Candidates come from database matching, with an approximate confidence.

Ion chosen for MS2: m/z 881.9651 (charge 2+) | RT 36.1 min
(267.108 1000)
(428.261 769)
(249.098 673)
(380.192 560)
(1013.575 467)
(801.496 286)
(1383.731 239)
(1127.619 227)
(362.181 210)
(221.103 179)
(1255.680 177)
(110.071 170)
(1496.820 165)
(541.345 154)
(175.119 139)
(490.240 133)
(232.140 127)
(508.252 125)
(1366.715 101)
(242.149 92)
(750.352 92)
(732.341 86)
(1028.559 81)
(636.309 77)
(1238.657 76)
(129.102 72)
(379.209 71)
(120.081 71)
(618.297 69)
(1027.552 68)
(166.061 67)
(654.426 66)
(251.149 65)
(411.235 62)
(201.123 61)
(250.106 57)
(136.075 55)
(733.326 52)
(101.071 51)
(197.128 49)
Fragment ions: y1 +R 175.119 | y2 +G 232.140 | y4 +PV 428.261 | y5 +L 541.345 | y6 +L 654.426 | y7 +F 801.496 | y9 +PD 1013.575 | y10 +N 1127.619 | y11 +Q 1255.680 | y12 +Q 1383.731 | y13 +I 1496.820 | b2 +EH 267.108 | b3 +I 380.192 | b4 +Q 508.252 | b5 +Q 636.309 | b6 +N 750.352 | y4-NH3 411.235 | y11-NH3 1238.657 | y12-NH3 1366.715 | b2-H2O 249.098 | b3-H2O 362.181 | b4-H2O 490.240 | b5-H2O 618.297 | b6-H2O 732.341 | b6-NH3 733.326 | int PV 197.128 | int IQ 242.149 | int HI 251.149 | int HIQ 379.209 | immonium Q 101.071 | immonium H 110.071 | immonium F 120.081
Proposed peptide: EHIQQNPDFLLPVGR (0.99)
PTMs: none
Share of listed intensity explained: 91%
Bond coverage: 11 of 14
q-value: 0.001

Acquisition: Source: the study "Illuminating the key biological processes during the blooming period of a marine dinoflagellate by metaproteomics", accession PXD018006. The material is from Prorocentrum donghaiense. Sample details: material: cells (field phytoplankton); setting: coastal sea, dinoflagellate bloom area; extract: tryptic peptides, high-pH reversed-phase fraction. Peptides were produced with trypsin as the protease. Instrument: Q Exactive HF; fragmentation: HCD.